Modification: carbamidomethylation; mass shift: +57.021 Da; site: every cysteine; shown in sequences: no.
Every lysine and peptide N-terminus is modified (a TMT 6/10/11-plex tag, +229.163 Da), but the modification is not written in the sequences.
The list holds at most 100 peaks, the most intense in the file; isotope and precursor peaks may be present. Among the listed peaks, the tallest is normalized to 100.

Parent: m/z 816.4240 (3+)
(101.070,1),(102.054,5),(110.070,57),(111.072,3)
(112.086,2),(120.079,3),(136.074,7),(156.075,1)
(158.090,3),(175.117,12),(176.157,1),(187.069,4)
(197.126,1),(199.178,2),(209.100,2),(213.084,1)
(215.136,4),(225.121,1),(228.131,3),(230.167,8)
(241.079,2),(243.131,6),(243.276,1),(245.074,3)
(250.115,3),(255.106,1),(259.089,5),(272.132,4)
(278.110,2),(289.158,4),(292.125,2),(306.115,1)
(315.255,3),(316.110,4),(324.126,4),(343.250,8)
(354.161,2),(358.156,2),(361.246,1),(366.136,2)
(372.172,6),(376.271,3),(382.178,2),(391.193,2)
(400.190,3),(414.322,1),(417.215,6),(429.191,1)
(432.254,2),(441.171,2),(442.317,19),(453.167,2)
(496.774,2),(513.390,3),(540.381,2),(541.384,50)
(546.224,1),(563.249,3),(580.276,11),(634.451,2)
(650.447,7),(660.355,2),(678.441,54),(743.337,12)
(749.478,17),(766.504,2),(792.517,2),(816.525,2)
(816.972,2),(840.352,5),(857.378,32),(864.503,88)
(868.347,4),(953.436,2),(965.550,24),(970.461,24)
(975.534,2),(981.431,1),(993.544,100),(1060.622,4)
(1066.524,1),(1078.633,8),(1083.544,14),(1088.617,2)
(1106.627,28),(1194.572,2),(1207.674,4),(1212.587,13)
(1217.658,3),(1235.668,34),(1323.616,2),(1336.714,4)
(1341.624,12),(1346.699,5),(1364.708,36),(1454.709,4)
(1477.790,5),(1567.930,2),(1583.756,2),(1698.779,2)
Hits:
1. IVVHADELEELINYYQNR (prob. 0.99)
PTMs: only the fixed ones
Formula: C107[13C]4H172N27[15N]O34
Theoretical neutral mass: 2446.2695 Da
Error: -7.9 ppm
Backbone bonds with an ion: 17 of 17
Source protein: Clathrin heavy chain (NEMVEDRAFT_v1g163153, A7RVC0)
Protein positions: 1277-1294
Taxon: Nematostella vectensis
Specificity: one end was not made by the enzyme
Order taken from the database: none
Explained peaks:
175.117	y1
289.158	y2
417.215	y3
580.276	y4
743.337	y5
372.172	y5^2+
857.378	y6
429.191	y6^2+
970.461	y7
1083.544	y8
1212.587	y9
1341.624	y10
1454.709	y11
1583.756	y12
1698.779	y13
343.250	b1
442.317	b2
541.384	b3
678.441	b4
749.478	b5
864.503	b6
993.544	b7
1106.627	b8
1235.668	b9
1364.708	b10
1477.790	b11
158.090	y1-NH3
272.132	y2-NH3
400.190	y3-NH3
563.249	y4-NH3
840.352	y6-NH3
953.436	y7-NH3
1066.524	y8-NH3
1194.572	y9-H2O
1323.616	y10-H2O
975.534	b7-H2O
1088.617	b8-H2O
1217.658	b9-H2O
1346.699	b10-H2O
315.255	a1
414.322	a2
513.390	a3
650.447	a4
965.550	a7
1078.633	a8
1207.674	a9
1336.714	a10
187.069	int AD
209.100	int HA
215.136	int EL-CO
225.121	int EL-H2O
228.131	int IN
241.079	int EE-H2O
243.131	int EL
245.074	int DE
250.115	int NY-CO
259.089	int EE
278.110	int NY
292.125	int YQ
316.110	int ADE
324.126	int HAD
358.156	int DEL
391.193	int INY
441.171	int NYY
453.167	int HADE
101.070	immonium Q
102.054	immonium E
110.070	immonium H
112.086	immonium R-NH3
136.074	immonium Y
230.167	cleaved tag
111.072	immonium H iso1

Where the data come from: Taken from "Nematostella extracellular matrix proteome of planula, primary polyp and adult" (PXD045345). Organism of origin: Nematostella vectensis. Sample details: material: decellularized mesoglea (extracellular matrix). Peptides were generated by digestion with trypsin. Data were collected on Q Exactive.